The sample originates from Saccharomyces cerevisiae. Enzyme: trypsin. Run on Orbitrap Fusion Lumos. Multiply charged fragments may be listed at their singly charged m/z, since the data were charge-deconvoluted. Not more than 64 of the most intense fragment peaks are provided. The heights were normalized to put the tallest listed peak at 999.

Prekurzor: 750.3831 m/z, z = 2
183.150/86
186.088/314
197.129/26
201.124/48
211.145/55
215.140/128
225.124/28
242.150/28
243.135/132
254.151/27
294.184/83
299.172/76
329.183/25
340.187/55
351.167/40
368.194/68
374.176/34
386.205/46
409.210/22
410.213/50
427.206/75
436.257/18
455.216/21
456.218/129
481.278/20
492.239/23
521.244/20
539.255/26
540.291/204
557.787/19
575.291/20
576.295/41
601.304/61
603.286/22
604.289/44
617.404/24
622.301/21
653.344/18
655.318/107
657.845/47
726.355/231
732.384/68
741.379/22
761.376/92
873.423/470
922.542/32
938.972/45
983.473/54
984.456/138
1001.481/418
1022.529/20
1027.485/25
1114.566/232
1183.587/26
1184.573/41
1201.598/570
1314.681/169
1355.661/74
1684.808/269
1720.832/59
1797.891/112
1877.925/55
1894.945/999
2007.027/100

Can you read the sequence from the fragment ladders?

The precursor appears at m/z 750.3831 with charge 2+; its neutral mass is 1498.752 Da.

From the C-terminus, the y series, with water plus one proton (19.018) as its origin:
y ion 427.206: +408.188 = unidentified residues
y ion 540.291: +113.085 = L/I
y ion 655.318: +115.027 = D
y ion 726.355: +71.037 = A
y ion 873.423: +147.068 = F
y ion 1001.481: +128.058 = Q
y ion 1114.566: +113.085 = L/I
y ion 1201.598: +87.032 = S
y ion 1314.681: +113.083 = L/I
Remainder from the last y ion to MH+: 185.08 = a mass that would fit A + N, or G + Q

b series (read from the N-terminus; start 1.007, a proton):
b2 186.088: +185.081 = a mass that would fit A + N, or G + Q
b3 299.172: +113.084 = L/I
b4 386.205: +87.033 = S

The steps fix [185.081]LSLQFADL[408.188], where a mass stands for residues that they leave open. Any L could be I.

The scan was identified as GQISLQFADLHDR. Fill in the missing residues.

- GQ: calculated 185.080, observed 185.081
- HDR: calculated 408.187, observed 408.188
Calculated mass 1498.753 Da; observed 1498.752 Da.

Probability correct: 0.99
Peak identities:
mz,ion
427.206,y3
540.291,y4
655.318,y5
726.355,y6
873.423,y7
1001.481,y8
1114.566,y9
557.787,y9^2
1201.598,y10
601.304,y10^2
1314.681,y11
657.845,y11^2
186.088,b2
299.172,b3
386.205,b4
983.473,y8-H2O
984.456,y8-NH3
492.239,y8-H2O^2
1183.587,y10-H2O
1184.573,y10-NH3
368.194,b4-H2O
481.278,b5-H2O
741.379,p-H2O^2
201.124,IS internal
242.150,QI internal
329.183,QIS internal